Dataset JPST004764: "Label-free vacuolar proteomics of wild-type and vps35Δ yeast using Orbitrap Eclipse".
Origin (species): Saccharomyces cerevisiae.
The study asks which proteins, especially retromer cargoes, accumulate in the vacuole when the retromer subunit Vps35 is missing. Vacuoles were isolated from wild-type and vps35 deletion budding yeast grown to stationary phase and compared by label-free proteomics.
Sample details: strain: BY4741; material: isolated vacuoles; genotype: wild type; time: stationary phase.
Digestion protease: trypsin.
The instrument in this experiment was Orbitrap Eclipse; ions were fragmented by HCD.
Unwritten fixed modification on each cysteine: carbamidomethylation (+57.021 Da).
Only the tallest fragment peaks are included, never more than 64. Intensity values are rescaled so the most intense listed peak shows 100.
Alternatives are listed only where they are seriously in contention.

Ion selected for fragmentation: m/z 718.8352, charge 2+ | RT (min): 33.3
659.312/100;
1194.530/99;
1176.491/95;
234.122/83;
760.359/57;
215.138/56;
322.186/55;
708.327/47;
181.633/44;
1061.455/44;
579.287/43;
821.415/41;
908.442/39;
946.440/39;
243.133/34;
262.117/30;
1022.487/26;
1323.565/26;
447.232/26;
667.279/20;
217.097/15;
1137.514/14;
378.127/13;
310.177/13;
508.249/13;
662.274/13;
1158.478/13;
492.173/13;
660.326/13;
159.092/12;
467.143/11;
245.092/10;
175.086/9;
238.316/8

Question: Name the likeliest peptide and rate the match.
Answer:
#1 IEGDNSLEAADFR, probability 99%

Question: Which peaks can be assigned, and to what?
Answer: a2 = 215.138 | b2 = 243.133 | y2 = 322.186 | y4 = 508.249 | y5 = 579.287 | y6 = 708.327 | y7 = 821.415 | y8 = 908.442 | y9 = 1022.487 | y10 = 1137.514 | y11 = 1194.530 | y12 = 1323.565

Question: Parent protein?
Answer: 1,3-beta-glucan synthase component FKS1 (FKS1, P38631), residues 276 to 288 (other genes whose proteins hold it: 1).

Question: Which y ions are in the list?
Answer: y2, y4, y5, y6, y7, y8, y9, y10, y11 and y12.

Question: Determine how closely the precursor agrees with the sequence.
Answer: The calculated m/z comes out at 718.8362, for an error of -1.5 ppm.